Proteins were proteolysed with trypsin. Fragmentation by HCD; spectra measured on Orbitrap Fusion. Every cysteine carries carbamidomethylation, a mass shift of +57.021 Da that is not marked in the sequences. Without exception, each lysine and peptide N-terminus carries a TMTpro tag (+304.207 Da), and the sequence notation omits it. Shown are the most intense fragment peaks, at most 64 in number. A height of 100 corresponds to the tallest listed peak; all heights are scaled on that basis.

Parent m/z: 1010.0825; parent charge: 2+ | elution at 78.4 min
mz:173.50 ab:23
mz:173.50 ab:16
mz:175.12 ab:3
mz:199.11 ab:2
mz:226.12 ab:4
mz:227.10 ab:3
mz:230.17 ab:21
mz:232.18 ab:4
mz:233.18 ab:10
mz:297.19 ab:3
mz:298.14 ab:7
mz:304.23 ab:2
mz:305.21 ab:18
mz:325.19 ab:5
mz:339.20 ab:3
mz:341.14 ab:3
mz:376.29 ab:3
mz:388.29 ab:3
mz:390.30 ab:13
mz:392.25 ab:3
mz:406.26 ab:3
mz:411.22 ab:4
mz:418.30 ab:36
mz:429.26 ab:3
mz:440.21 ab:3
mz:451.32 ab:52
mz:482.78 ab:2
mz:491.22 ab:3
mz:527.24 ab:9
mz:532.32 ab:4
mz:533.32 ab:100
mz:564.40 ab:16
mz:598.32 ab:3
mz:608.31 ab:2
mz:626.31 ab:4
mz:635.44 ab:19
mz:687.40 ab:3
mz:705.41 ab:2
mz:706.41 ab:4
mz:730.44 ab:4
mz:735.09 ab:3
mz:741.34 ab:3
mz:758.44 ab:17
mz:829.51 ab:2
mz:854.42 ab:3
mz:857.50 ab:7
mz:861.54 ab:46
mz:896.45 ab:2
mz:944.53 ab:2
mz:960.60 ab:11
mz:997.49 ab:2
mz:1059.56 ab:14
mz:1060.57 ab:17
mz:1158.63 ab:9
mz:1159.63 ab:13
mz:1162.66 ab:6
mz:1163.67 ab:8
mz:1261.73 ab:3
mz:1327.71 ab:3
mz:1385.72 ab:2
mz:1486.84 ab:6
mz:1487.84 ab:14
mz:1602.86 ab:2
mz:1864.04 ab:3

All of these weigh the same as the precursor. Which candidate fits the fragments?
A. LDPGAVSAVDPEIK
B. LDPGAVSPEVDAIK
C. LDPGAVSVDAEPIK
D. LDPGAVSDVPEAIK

Select D (LDPGAVSDVPEAIK).

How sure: 99%
Peaks accounted for: 533.32 is b2; 451.32 is y1; 861.54 is y5; 418.30 is b1; 635.44 is y3; 305.21 is tag ion; 758.44 is b5; 1060.57 is b8 M+1; 564.40 is y2; 1059.56 is b8; 390.30 is a1; 960.60 is y6; 527.24 is internal-PGAVSD; 1158.63 is b9; 857.50 is b6; 298.14 is internal-PEA; 1486.84 is y12; 1162.66 is y8; 325.19 is internal-PGAV; 730.44 is a5; 226.12 is internal-PGA; 411.22 is internal-PEAI; 227.10 is internal-PE; 1261.73 is y9; 687.40 is b4; 341.14 is internal-DPGA; 944.53 is b7; 199.11 is internal-PE-CO; 829.51 is a6